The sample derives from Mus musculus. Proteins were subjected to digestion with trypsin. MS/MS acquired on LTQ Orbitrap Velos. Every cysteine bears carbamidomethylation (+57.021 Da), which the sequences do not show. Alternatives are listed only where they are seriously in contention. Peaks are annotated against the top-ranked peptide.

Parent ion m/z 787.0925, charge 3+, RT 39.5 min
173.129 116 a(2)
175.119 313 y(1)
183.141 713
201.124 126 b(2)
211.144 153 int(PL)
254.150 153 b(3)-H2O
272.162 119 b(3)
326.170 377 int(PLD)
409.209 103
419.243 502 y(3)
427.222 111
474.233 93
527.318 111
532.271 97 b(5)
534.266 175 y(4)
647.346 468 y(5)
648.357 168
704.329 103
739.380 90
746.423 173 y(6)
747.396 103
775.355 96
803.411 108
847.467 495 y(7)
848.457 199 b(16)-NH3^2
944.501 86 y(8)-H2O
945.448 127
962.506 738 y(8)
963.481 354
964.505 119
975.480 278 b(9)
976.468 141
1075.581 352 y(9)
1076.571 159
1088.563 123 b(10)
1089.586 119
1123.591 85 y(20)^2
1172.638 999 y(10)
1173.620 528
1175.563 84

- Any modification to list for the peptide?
  Yep: oxidation on M5.

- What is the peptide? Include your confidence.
  LSAIM(+15.99)EKGELVPLDTVLDMLR (confidence 99%)

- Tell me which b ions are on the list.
  b2, b3, b5, b9 and b10.

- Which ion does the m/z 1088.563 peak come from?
  That's b(10) at m/z 1088.563, in other words the first 10 residues (LSAIMEKGEL), charge 1+.

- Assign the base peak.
  The peak at m/z 1172.638 is the ion y(10), which here means the last 10 residues (PLDTVLDMLR), charge 1+.

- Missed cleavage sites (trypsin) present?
  Missed sites: 1, after K7.